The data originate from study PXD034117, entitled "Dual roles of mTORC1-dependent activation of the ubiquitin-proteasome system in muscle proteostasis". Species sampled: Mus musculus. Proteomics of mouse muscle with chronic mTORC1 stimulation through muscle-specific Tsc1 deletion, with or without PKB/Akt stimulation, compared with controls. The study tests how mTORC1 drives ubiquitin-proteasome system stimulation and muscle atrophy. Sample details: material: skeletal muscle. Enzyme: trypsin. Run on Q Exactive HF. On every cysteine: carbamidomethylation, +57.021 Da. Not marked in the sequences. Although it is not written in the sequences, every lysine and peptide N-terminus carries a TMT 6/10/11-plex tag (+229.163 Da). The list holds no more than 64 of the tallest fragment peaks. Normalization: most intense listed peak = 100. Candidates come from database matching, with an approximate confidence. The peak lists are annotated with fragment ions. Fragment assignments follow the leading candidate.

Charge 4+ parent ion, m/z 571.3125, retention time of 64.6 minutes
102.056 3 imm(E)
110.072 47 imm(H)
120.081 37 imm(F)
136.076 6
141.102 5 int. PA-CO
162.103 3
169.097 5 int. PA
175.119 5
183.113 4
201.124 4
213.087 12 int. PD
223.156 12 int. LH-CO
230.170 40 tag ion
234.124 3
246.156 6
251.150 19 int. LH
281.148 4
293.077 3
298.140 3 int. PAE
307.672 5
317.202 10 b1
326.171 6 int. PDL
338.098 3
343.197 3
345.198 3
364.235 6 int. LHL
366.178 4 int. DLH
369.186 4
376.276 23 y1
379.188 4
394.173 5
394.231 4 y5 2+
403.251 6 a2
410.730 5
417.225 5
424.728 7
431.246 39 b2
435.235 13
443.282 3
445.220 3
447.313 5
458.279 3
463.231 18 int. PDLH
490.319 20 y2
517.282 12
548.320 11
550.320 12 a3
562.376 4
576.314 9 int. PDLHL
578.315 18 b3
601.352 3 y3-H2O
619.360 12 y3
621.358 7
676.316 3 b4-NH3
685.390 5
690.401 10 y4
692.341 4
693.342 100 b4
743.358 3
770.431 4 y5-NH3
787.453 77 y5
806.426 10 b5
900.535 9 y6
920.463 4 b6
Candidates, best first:
#1 SNFDLNPDLHLPAENK (prob. 99%)
Bond coverage: 12 of 15
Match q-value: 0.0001
Protein's organism: Mus musculus
Observed mass: 2281.221 Da